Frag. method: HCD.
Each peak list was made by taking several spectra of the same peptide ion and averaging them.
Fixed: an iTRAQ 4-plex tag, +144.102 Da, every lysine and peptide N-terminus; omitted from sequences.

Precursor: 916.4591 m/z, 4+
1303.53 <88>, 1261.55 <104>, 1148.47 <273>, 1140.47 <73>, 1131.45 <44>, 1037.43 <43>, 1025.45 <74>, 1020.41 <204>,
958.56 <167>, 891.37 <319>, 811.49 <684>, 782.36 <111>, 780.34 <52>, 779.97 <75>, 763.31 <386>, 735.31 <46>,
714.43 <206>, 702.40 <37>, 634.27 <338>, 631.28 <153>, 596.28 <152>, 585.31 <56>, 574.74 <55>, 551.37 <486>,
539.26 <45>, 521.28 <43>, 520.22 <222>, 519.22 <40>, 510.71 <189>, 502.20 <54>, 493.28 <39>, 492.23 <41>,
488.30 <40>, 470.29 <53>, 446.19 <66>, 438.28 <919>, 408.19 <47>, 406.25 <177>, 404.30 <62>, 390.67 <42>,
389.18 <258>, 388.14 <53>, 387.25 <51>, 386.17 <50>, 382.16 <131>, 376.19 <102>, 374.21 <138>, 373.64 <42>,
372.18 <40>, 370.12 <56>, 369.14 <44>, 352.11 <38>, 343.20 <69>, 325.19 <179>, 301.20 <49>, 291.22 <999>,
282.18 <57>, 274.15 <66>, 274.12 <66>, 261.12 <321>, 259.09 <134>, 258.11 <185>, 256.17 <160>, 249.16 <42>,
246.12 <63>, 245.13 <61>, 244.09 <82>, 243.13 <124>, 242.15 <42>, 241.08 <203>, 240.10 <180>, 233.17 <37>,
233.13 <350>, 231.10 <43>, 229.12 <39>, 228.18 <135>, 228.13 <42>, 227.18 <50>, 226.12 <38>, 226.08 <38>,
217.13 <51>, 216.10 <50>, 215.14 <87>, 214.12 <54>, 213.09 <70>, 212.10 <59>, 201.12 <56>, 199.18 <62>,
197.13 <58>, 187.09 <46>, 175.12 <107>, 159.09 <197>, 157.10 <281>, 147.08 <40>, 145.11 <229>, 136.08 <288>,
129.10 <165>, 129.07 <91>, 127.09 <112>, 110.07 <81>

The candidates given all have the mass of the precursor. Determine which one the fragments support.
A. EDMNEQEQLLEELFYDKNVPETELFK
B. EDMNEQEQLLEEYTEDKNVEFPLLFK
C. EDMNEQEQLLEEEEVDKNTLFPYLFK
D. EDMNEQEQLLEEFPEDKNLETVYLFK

EDMNEQEQLLEEEEVDKNTLFPYLFK, option C.

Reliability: almost certain, 99%
Annotation: y(1) at 291.22; y(2) at 438.28; y(3) at 551.37; y(4) at 714.43; y(5) at 811.49; y(5)++ at 406.25; y(6) at 958.56; y(10)++ at 779.97; b(1) at 274.15; b(2) at 389.18; b(3) at 520.22; b(4) at 634.27; b(5) at 763.31; b(6) at 891.37; b(7) at 1020.41; b(8) at 1148.47; b(9) at 1261.55; b(8)-NH3 at 1131.45; a(3) at 492.23; a(5) at 735.31; int. TL-H2O at 197.13; int. LL-CO at 199.18; int. EV-CO at 201.12; int. TL at 215.14; int. NT at 216.10; int. FP-CO at 217.13; int. NE-H2O at 226.08; int. LL at 227.18; int. EV at 229.12; int. EE-CO at 231.10; int. PY-CO at 233.13; int. EQ-H2O at 240.10; int. EE-H2O at 241.08; int. QL at 242.15; int. LE at 243.13; int. NE at 244.09; int. FP at 245.13; int. EQ at 258.11; int. EE at 259.09; int. PY at 261.12; int. EEE-H2O at 370.12; int. LEE at 372.18; int. PYL at 374.21; int. QEQ at 386.17; int. KN at 387.25; int. EEE at 388.14; int. FPY at 408.19; int. KNT-H2O at 470.29; int. KNT at 488.30; int. LFPY at 521.28; Imm-Y at 136.08; intact tag at 145.11